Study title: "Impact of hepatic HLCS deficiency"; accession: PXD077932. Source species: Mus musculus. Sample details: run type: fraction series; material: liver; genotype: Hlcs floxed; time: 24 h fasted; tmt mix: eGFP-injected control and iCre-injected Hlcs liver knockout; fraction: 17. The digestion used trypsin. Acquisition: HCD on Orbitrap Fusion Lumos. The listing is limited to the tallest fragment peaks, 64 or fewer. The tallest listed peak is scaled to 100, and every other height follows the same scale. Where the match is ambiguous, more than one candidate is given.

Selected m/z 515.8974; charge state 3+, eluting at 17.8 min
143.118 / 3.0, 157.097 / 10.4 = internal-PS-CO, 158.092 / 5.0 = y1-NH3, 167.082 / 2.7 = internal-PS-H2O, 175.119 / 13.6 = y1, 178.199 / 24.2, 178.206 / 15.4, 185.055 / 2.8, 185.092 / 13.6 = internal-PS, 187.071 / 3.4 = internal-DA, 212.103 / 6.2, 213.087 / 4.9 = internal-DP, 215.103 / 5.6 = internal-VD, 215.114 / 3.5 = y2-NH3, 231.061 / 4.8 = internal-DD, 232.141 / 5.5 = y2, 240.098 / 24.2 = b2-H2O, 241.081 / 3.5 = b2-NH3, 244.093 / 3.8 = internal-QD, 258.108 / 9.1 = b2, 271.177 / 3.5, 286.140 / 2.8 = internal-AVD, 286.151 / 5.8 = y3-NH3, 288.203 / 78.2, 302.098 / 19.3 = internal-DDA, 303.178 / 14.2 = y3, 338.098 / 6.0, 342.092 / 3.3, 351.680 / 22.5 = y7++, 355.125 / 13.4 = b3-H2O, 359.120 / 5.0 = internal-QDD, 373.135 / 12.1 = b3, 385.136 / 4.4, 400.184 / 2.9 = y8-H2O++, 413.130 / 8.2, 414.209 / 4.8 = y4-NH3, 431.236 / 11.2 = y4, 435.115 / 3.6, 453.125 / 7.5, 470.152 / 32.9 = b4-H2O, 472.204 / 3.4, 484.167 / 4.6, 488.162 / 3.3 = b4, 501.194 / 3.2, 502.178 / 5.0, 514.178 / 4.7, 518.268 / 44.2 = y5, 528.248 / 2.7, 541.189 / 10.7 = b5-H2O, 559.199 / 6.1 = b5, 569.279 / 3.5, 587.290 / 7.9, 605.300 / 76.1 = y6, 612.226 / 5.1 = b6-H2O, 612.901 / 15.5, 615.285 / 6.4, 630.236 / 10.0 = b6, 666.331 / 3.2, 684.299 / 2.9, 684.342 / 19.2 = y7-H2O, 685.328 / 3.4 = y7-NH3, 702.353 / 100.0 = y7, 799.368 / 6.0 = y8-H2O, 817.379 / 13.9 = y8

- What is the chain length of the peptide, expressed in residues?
  15 amino acid residues.

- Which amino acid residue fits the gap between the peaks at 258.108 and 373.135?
  Observed 115.027, residue mass 115.027, matched to aspartate (D).

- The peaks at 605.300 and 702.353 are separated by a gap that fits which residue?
  For a gap of 97.053, the match is proline (P), with residue mass 97.053.

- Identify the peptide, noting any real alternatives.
  EQDDAAVDPSSQAGR
P(correct): 99%

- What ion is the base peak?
  Peak m/z 702.353 -> y7: the last 7 residues (PSSQAGR), charge 1+.

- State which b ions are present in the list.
  b2, b3, b4, b5 and b6.

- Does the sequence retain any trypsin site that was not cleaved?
  No missed sites.

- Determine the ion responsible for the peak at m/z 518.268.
  The ion y5 gives the peak at m/z 518.268; it corresponds to the last 5 residues (SQAGR), charge 1+.